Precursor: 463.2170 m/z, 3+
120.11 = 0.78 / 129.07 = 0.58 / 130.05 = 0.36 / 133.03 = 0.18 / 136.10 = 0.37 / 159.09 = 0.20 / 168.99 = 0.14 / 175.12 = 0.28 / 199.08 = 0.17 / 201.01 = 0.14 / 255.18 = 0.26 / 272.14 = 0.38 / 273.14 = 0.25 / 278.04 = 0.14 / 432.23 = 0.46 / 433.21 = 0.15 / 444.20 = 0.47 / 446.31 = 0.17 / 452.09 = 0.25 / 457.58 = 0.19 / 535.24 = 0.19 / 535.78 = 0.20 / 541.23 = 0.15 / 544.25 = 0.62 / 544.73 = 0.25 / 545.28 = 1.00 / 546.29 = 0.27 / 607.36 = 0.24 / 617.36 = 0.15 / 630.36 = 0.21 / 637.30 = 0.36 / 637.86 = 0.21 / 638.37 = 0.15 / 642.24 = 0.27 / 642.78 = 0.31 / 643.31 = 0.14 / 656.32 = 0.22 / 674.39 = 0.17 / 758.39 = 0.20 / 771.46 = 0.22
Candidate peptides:
  NWRC[+57.0215]PELC[+57.0215]PR (99%)
Modified residues: carbamidomethylation on C4 and carbamidomethylation on C8
Formula: C58H90N20O16S2
Precursor mass error: +0.5 ppm
Intensity explained: 43%
Backbone bonds with an ion: 8 of 9
Protein match: Mucin-5B (MUC5B, Q9HC84)
Species: Homo sapiens
Measured neutral mass: 1386.629 Da
Order taken from the database: R3-C4
Labelled peaks:
mz,ion
175.12,y(1)
272.14,y(2)
432.23,y(3)
545.28,y(4)
674.39,y(5)
771.46,y(6)
544.25,y(8)(2+)
637.30,y(9)(2+)
617.36,b(4)
607.36,b(9)(2+)
255.18,y(2)-17
656.32,y(5)-18
159.09,Imm-W
433.21,y(3) isotope
546.29,y(4) isotope

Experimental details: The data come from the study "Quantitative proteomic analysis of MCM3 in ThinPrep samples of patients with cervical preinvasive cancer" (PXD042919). Biological source: Homo sapiens. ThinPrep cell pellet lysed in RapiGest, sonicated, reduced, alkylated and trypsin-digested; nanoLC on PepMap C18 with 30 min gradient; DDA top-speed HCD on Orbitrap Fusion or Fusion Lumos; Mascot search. Recorded for this sample: material: cervical cytology cells (ThinPrep liquid-based sample); method: Orbitrap Fusion, DDA. Digestion enzyme: trypsin. Fragment tolerance: 0.5 m/z.